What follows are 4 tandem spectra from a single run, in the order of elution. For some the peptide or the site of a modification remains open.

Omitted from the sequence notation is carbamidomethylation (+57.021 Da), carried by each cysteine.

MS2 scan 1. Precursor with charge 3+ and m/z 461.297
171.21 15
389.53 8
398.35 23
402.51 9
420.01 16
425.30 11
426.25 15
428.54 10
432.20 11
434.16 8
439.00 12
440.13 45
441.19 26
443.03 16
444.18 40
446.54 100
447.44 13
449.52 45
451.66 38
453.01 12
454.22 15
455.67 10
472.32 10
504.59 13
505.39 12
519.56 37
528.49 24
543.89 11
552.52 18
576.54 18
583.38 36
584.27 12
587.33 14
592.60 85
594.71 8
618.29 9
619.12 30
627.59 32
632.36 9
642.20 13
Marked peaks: [(632.36, "y5"), (528.49, "y9++"), (592.60, "y10++"), (642.20, "y11++"), (428.54, "y11+++"), (552.52, "b5"), (440.13, "b8++"), (504.59, "b9++"), (171.21, "a2")]
Hits: {"VVKKPVVEKVEK": "99%"}
Mods: none
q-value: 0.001

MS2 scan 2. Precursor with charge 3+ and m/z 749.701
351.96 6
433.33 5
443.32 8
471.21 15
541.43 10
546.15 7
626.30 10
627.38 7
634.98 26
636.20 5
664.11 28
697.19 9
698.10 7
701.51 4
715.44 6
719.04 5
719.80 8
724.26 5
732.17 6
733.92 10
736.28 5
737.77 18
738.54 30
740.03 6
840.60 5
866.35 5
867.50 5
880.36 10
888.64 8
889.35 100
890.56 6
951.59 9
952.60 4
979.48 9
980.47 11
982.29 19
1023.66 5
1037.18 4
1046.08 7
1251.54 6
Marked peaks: no assignments
Hits: not identified

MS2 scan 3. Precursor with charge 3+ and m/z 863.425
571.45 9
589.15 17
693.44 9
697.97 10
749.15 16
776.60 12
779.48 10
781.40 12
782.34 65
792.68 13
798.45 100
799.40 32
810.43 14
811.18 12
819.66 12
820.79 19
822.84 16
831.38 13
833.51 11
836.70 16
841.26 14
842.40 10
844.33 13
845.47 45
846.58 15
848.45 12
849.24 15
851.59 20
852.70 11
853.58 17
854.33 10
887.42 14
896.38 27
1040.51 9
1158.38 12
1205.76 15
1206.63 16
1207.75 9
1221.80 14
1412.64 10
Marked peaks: [(798.45, "y7"), (589.15, "y10++"), (792.68, "y13++"), (782.34, "y19+++"), (820.79, "y20+++"), (1412.64, "b11"), (896.38, "b14++"), (781.40, "y7-NH3"), (697.97, "b11-H2O++"), (779.48, "b12-H2O++"), (822.84, "b13-H2O++"), (799.40, "y7 isotope")]
Hits: {"EDYKVRVDEYDYSKPIQGQQK": "90%"}
Mods: none
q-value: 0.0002

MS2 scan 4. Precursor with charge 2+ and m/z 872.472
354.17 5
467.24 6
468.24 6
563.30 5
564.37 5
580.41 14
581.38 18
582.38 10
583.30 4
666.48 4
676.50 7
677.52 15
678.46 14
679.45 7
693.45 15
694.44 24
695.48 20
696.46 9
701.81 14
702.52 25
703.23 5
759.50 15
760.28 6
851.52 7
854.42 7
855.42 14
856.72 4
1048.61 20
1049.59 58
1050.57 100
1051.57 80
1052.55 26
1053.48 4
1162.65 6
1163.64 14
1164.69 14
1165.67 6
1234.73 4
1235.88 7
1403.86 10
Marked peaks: no assignments
Hits: unidentified

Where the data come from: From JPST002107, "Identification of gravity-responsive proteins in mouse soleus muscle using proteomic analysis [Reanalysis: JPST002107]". Taxon: Mus musculus. Digestion: trypsin. Instrument: LTQ Orbitrap Elite, CID. Fragments were measured at unit resolution, so match them within 0.5 m/z.